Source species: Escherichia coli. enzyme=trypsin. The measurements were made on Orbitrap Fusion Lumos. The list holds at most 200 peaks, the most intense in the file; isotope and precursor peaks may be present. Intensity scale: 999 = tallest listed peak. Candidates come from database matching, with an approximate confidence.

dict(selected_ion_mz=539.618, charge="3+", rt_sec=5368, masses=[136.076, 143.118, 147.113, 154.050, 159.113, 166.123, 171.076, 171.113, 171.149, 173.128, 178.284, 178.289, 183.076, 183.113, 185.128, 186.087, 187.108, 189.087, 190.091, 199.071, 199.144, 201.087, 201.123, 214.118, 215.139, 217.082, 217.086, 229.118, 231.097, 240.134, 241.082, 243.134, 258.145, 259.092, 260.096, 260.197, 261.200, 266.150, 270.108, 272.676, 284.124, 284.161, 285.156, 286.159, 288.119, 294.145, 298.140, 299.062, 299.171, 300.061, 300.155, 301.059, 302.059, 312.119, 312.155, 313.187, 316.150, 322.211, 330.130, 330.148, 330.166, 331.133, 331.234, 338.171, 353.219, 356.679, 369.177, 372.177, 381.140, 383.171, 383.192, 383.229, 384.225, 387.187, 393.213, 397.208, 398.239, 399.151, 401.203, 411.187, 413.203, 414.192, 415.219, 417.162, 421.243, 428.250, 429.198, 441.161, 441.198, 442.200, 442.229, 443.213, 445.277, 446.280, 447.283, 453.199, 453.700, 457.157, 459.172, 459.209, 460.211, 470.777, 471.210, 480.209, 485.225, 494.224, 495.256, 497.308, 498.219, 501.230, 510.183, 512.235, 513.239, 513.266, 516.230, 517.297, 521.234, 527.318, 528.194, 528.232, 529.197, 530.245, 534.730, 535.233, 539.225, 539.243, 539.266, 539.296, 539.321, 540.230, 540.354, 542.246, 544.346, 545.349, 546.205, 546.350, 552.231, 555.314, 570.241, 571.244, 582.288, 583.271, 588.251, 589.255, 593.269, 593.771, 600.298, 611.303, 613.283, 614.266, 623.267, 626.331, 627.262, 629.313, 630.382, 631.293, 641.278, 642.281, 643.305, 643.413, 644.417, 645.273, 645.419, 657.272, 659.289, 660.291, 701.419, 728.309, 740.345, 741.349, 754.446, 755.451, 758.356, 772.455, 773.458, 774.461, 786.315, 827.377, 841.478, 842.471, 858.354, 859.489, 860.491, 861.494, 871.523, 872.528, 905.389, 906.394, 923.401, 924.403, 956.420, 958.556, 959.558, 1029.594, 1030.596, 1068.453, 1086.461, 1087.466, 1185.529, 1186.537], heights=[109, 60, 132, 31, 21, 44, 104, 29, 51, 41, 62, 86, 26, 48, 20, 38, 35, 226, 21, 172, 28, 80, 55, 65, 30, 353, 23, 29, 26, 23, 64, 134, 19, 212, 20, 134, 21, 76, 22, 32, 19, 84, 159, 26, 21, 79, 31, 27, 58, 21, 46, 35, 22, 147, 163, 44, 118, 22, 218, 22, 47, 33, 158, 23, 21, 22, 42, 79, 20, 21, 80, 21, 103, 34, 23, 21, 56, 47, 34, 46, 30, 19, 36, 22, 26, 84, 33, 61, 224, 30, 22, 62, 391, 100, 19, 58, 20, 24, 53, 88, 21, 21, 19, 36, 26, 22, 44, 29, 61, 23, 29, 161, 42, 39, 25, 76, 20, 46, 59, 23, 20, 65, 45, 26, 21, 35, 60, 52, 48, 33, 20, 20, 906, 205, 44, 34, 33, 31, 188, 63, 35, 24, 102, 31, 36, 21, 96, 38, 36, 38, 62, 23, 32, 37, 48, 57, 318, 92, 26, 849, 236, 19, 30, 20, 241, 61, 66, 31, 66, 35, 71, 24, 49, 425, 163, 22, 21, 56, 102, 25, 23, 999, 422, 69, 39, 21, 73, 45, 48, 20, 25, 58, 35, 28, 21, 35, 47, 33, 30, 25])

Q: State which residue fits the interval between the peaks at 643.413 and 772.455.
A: Observed difference: 129.042. Matching residue: glutamate (E). Residue mass: 129.043.

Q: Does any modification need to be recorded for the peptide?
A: No.

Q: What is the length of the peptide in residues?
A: Residue count: 15.

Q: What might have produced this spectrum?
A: ESIEEAVSEVVNALK (0.99)

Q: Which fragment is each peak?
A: 859.489 y_8, 544.346 y_5, 643.413 y_6, 772.455 y_7, 860.491 y_8 M+1, 445.277 y_4, 217.082 b_2, 641.278 b_6-H2O, 659.289 b_6, 644.417 y_6 M+1, 189.087 a_2, 441.198 b_4-H2O, 330.130 int. EEA, 259.092 int. EE, 545.349 y_5 M+1, 570.241 b_5-H2O, 199.071 b_2-H2O, 312.155 b_3-H2O, 773.458 y_7 M+1, 285.156 int. VNA, 331.234 y_3, 312.119 int. EEA-H2O, 243.134 int. IE, 260.197 y_2, 147.113 y_1, 316.150 int. VSE, 384.225 int. VVNA, 588.251 b_5, 841.478 y_8-H2O, 446.280 y_4 M+1, 642.281 b_6-H2O M+1, 459.209 b_4, 428.250 y_4-NH3, 201.087 int. EA, 372.177 int. IEE, 754.446 y_7-H2O, 861.494 y_8 M+2, 740.345 b_7-H2O, 214.118 int. VN, 241.082 int. EE-H2O, 571.244 b_5-H2O M+1, 443.213 int. IEEA, 660.291 b_6 M+1, 143.118 int. AV-CO, 958.556 y_9, 299.171 int. NAL, 631.293 a_6, 827.377 b_8-H2O, 398.239 int. VNAL, 201.123 int. SI, 171.149 int. VV-CO, 758.356 b_7, 183.113 int. SI-H2O, 330.166 b_3, 300.155 int. EAV, 527.318 y_5-NH3, 166.123 y_3²⁺, 313.187 int. VVN, 173.128 int. SI-CO, 186.087 int. NA, 415.219 int. VSEV, 959.558 y_9 M+1, 741.349 b_7-H2O M+1, 187.108 int. VS, 387.187 int. EAVS, 546.350 y_5 M+2, 331.133 int. EEA M+1, 429.198 int. EEAV, 272.676 y_5²⁺, 589.255 b_5 M+1, 298.140 int. VSE-H2O, 215.139 int. IE-CO, 442.200 b_4-H2O M+1, 645.419 y_6 M+2, 171.113 int. AV, 229.118 int. EV, 199.144 int. VV, 1029.594 y_10, 231.097 int. EE-CO, 286.159 int. VNA M+1, 183.076 int. EA-H2O, 421.243 y_8-H2O²⁺, 956.420 b_9-H2O, 755.451 y_7-H2O M+1, 240.134 int. AVS-H2O, 774.461 y_7 M+2, 322.211 y_6²⁺, 442.229 int. EVVN, 470.777 y_9-H2O²⁺, 261.200 y_2 M+1, 190.091 a_2 M+1, 1030.596 y_10 M+1, 460.211 b_4 M+1, 159.113 int. VS-CO, 260.096 int. EE M+1, 185.128 int. AL, 258.145 int. AVS, 447.283 y_4 M+2

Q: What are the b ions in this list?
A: b2, b3, b4, b5, b6 and b7.

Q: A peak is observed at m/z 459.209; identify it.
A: m/z 459.209 is identified as b_4, representing the first 4 residues (ESIE), charge 1+.

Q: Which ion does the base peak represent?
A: The peak at m/z 859.489 belongs to y_8, i.e. the last 8 residues (SEVVNALK), charge 1+.